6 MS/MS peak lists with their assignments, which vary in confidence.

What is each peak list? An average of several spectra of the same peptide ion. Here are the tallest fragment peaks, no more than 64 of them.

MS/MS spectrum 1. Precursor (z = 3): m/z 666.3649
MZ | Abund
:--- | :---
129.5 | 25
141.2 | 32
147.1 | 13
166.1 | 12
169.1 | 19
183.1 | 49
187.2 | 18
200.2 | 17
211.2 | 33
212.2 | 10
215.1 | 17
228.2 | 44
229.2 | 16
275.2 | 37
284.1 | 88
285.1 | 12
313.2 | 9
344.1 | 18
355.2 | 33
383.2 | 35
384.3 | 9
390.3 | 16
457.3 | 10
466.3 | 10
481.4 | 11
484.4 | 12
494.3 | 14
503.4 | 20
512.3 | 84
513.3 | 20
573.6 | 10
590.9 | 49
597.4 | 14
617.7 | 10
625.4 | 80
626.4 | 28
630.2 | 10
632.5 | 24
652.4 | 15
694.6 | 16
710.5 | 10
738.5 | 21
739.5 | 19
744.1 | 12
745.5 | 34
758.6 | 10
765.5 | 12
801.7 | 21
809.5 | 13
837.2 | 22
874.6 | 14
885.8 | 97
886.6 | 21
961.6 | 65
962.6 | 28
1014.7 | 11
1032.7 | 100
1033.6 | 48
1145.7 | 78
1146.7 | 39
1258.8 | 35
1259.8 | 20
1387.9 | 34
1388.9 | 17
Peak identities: 147.1 (y1 +K); 275.2 (y2 +K); 390.3 (y3 +D); 503.4 (y4 +L); 632.5 (y5 +E); 745.5 (y6 +L); 874.6 (y7 +E); 961.6 (y8 +S); 481.4 (y8²⁺); 1032.7 (y9 +A); 1145.7 (y10 +I); 573.6 (y10²⁺); 1258.8 (y11 +I); 630.2 (y11²⁺); 1387.9 (y12 +E); 694.6 (y12²⁺); 744.1 (y13²⁺ +V); 801.7 (y14²⁺ +D); 837.2 (y15²⁺ +A); 885.8 (y16²⁺ +P); 590.9 (y16³⁺); 228.2 (b2 +IN); 211.2 (b2-NH3); 494.3 (b5-NH3); 200.2 (a2); 962.6 (y8 iso1); 1033.6 (y9 iso1); 1146.7 (y10 iso1); 1259.8 (y11 iso1); 1388.9 (y12 iso1)
ID: INPADVEIIASELELDKK
P(correct): 0.99
Mods: none
Matched intensity: 55%

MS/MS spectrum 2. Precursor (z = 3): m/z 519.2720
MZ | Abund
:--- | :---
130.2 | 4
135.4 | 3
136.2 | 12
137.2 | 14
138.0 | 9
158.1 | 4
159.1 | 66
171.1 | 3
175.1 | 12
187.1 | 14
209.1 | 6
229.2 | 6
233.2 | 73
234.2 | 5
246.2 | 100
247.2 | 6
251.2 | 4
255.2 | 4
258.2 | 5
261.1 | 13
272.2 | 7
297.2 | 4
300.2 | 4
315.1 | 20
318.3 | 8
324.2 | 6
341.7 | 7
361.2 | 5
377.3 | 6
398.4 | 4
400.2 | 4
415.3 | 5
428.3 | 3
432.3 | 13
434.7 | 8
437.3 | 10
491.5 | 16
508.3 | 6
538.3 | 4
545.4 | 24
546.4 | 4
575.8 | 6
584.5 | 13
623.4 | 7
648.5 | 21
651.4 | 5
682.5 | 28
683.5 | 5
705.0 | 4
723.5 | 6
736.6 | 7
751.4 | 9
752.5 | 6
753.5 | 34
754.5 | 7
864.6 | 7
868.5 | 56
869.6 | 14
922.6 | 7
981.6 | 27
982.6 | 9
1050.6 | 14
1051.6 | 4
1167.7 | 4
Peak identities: 175.1 (y1 +R); 246.2 (y2 +A); 361.2 (y3 +D); 432.3 (y4 +A); 545.4 (y5 +I); 682.5 (y6 +H); 341.7 (y6²⁺); 753.5 (y7 +A); 377.3 (y7²⁺); 868.5 (y8 +D); 434.7 (y8²⁺); 981.6 (y9 +L); 491.5 (y9²⁺); 1167.7 (y10 +W); 584.5 (y10²⁺); 648.5 (y12²⁺ +GA); 705.0 (y13²⁺ +L); 261.1 (b2 +FL); 318.3 (b3 +G); 158.1 (y1-NH3); 229.2 (y2-NH3); 415.3 (y4-NH3); 300.2 (b3-H2O); 233.2 (a2); 159.1 (W immonium); 546.4 (y5 iso1); 683.5 (y6 iso1); 754.5 (y7 iso1); 869.6 (y8 iso1); 982.6 (y9 iso1)
ID: FLGAWLDAHIADAR
P(correct): 0.99
Mods: none
Matched intensity: 72%

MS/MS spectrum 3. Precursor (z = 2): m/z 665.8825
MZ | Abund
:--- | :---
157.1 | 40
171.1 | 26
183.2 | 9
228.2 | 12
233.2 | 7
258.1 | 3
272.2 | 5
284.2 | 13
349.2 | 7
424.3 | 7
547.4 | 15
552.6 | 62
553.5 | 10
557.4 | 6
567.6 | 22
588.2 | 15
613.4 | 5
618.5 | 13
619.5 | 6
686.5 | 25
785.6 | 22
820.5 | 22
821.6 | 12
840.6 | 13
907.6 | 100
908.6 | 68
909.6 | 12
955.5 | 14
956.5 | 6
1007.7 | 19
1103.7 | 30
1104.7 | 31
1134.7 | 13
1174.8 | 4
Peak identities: 547.4 (y5); 618.5 (y6 +A); 820.5 (y8 +TT); 907.6 (y9 +S); 1103.7 (y11 +PV); 552.6 (y11²⁺); 1174.8 (y12 +A); 588.2 (y12²⁺); 157.1 (b2 +GV); 228.2 (b3 +A); 424.3 (b5 +PV); 619.5 (y6 iso1); 821.6 (y8 iso1); 908.6 (y9 iso1)
ID: GVAPVSTTAVLSTK
P(correct): 0.90
Mods: none
Matched intensity: 60%

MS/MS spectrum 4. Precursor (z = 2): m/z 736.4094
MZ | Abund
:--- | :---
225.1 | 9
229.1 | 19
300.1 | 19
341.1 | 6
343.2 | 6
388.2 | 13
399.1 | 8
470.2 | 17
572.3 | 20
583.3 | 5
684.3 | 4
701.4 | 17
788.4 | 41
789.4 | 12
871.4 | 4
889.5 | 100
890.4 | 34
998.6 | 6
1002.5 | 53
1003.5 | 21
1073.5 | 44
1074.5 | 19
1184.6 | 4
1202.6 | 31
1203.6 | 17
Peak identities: 388.2 (y4); 572.3 (y6 +AL); 701.4 (y7 +E); 788.4 (y8 +S); 889.5 (y9 +T); 1002.5 (y10 +I); 1073.5 (y11 +A); 1202.6 (y12 +E); 399.1 (b4); 470.2 (b5 +A); 583.3 (b6 +I); 229.1 (y2-NH3); 300.1 (y3-NH3); 871.4 (y9-H2O); 1184.6 (y12-H2O); 789.4 (y8 iso1); 890.4 (y9 iso1); 1003.5 (y10 iso1); 1074.5 (y11 iso1); 1203.6 (y12 iso1)
ID: GLVEAITSEALAAAR
P(correct): 0.99
Mods: none
Matched intensity: 94%

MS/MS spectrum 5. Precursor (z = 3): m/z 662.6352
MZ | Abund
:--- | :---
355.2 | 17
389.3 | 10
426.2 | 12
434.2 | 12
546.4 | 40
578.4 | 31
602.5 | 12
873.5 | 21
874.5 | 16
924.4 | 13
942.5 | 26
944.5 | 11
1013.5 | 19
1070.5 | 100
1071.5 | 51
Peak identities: 578.4 (y4); 942.5 (y7 +NSY); 1013.5 (y8 +A); 1070.5 (y9 +G); 924.4 (y7-H2O); 1071.5 (y9 iso1)
ID: ILDGSN[Deamidated]SDIGANSYHMYK
P(correct): 0.45
Also possible: ILDGSNSDIGAN[Deamidated]SYHMYK 0.10
Localization is not certain.

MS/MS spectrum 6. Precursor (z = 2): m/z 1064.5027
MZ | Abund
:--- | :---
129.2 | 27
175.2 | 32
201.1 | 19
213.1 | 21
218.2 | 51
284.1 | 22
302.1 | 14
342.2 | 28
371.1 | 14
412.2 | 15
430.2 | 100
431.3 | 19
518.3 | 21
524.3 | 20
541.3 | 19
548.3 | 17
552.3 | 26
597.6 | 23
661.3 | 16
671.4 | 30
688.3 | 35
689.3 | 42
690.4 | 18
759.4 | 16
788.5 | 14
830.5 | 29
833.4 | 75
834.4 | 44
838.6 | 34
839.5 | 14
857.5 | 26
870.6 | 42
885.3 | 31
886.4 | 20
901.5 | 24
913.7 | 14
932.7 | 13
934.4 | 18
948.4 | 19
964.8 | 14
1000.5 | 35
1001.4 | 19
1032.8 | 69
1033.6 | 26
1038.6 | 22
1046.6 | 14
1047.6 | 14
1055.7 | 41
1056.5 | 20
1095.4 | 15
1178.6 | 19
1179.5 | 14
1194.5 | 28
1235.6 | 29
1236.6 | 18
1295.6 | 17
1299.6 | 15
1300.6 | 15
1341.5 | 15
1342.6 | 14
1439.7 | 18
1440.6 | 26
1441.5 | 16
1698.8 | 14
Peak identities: 218.2 (y2 +AK); 430.2 (y4 +PD); 688.3 (y6 +EE); 934.4 (y8 +FV); 1033.6 (y9 +V); 1295.6 (y11 +DF); 1439.7 (y13 +GS); 857.5 (y15²⁺ +HH); 552.3 (b5); 689.3 (b6 +H); 833.4 (b8 +GS); 948.4 (b9 +D); 1095.4 (b10 +F); 548.3 (b10²⁺); 1194.5 (b11 +V); 1341.5 (b12 +F); 1440.6 (b13 +V); 1698.8 (b15 +EE); 201.1 (y2-NH3); 412.2 (y4-H2O); 541.3 (y5-H2O); 524.3 (a5); 661.3 (a6); 671.4 (b12²⁺ or b6-H2O); 1055.7 (prec-H2O²⁺); 431.3 (y4 iso1); 690.4 (b6 iso1); 834.4 (b8 iso1); 1342.6 (b12 iso1); 1441.5 (b13 iso1)
ID: IATEHHGSDFVFVEEPDAK
P(correct): 0.99
Mods: none
Matched intensity: 52%

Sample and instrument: Sample origin: Zea mays. Note that fragmentation was by HCD. Fragments were measured at unit resolution, so match them within 0.5 m/z.